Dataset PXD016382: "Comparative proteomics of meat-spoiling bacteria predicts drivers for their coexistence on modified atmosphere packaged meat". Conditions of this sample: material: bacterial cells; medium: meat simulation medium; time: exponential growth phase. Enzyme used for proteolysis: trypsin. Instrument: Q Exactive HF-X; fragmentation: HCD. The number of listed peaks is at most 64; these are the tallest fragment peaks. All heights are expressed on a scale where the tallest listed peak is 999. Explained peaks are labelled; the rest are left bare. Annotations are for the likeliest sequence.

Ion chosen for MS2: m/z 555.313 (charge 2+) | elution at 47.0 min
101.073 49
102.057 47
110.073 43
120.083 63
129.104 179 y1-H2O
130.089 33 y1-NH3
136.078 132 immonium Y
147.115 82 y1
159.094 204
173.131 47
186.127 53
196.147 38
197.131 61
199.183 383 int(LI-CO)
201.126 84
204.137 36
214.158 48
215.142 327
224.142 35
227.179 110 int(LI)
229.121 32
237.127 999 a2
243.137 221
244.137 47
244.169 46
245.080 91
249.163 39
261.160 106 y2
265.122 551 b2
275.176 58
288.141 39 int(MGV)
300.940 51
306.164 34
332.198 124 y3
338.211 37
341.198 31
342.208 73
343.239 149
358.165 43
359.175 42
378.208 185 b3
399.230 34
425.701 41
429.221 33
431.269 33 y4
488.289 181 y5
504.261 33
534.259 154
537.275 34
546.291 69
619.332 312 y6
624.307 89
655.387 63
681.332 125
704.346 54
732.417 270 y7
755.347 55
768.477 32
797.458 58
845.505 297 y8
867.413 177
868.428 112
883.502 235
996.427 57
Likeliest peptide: TYLIMGVANK
Probability correct: 99%
PTMs: none
Calculated monoisotopic mass: 1108.5951 Da
Explained intensity: 53%
Precursor neutral mass: 1108.611 Da
Residues whose order the peaks leave open: T1-Y2
Apparently also in the isolation window: IEDELEDLAEYHGK (3+), giving 204.137 [y2]; 243.137 [b2]; 341.198 [y3]; 358.165 [b3]; 504.261 [y4]; 704.346 [y6]